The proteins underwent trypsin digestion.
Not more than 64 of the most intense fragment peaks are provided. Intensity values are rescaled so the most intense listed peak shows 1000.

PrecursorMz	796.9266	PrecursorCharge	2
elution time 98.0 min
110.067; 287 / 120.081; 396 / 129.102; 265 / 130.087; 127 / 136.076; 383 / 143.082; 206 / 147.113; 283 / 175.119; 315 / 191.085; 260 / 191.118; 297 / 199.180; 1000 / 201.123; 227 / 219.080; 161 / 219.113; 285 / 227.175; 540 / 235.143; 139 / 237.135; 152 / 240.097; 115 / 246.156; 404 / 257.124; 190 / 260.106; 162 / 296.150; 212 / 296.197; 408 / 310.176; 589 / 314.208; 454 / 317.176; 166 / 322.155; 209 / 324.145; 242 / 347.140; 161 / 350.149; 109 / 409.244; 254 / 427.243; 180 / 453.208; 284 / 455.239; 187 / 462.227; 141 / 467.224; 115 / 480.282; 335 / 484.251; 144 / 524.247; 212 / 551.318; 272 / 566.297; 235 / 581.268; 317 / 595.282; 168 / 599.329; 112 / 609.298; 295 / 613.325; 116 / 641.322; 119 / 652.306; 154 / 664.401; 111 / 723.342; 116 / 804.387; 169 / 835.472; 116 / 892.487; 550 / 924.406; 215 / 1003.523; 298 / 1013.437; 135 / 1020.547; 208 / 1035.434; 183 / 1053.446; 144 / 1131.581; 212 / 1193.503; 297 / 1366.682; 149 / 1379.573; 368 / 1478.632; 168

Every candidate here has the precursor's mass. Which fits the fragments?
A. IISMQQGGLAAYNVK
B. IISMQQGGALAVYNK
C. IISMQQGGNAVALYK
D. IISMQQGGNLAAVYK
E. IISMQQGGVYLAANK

D
b and y ion matches: 7 for A, 7 for B, 9 for C, 12 for D and 7 for E.

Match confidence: 0.99
Labelled peaks:
147.11 → y1
310.18 → y2
409.24 → y3
480.28 → y4
551.32 → y5
664.40 → y6
835.47 → y8
892.49 → y9
1020.55 → y10
1366.68 → y13
227.18 → b2
314.21 → b3
129.10 → y1-H2O
130.09 → y1-NH3
1003.52 → y10-NH3
1131.58 → y11-NH3
566.30 → y11-NH3++
296.20 → b3-H2O
199.18 → a2
143.08 → AA internal
191.09 → SM-CO internal
201.12 → IS internal
219.08 → SM internal
257.12 → QQ internal
260.11 → MQ internal
347.14 → SMQ internal
136.08 → immonium Y